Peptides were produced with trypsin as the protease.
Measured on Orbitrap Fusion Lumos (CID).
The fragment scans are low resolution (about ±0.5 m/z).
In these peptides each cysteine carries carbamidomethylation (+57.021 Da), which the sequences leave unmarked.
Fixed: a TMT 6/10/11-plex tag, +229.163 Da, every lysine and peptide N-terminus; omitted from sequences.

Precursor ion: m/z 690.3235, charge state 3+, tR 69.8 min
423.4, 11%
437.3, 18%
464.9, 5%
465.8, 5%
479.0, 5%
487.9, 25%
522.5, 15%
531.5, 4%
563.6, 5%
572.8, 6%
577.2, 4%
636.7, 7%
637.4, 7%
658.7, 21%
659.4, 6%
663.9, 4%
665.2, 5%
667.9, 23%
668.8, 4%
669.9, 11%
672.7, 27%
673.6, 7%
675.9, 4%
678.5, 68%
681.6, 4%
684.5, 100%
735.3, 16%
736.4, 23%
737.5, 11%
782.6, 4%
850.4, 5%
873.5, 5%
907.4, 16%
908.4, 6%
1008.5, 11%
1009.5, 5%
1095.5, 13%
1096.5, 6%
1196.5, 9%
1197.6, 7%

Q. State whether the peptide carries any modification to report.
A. No modification to report.

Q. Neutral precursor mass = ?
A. 2067.949 Da, calculated as (m/z − 1.00728) × 3.

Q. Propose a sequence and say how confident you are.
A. SCTSAHTSTGDGTAMVTR
Certainty: 99%
Other possibilities: none close

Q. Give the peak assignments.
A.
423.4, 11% ?
437.3, 18% b6²⁺
464.9, 5% ?
465.8, 5% ?
479.0, 5% ?
487.9, 25% b7²⁺
522.5, 15% ?
531.5, 4% ?
563.6, 5% ?
572.8, 6% b9-H2O²⁺
577.2, 4% y5
636.7, 7% ?
637.4, 7% ?
658.7, 21% ?
659.4, 6% ?
663.9, 4% ?
665.2, 5% b4
667.9, 23% ?
668.8, 4% ?
669.9, 11% ?
672.7, 27% ?
673.6, 7% ?
675.9, 4% ?
678.5, 68% y6
681.6, 4% ?
684.5, 100% p-H2O³⁺
735.3, 16% y7
736.4, 23% b5
737.5, 11% b5 M+1
782.6, 4% b14²⁺
850.4, 5% y8
873.5, 5% b6
907.4, 16% y9
908.4, 6% y9 M+1
1008.5, 11% y10
1009.5, 5% y10 M+1
1095.5, 13% y11
1096.5, 6% y11 M+1
1196.5, 9% y12
1197.6, 7% y12 M+1

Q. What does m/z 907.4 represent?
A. m/z 907.4 is assigned as y9, that is, the last 9 residues (GDGTAMVTR), charge 1+.

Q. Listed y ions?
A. y5, y6, y7, y8, y9, y10, y11 and y12.

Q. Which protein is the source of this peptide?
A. Succinate dehydrogenase [ubiquinone] flavoprotein subunit, mitochondrial (Sdha, Q920L2), residues 257 to 274.

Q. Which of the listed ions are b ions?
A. b4, b5, b6, b7 and b14.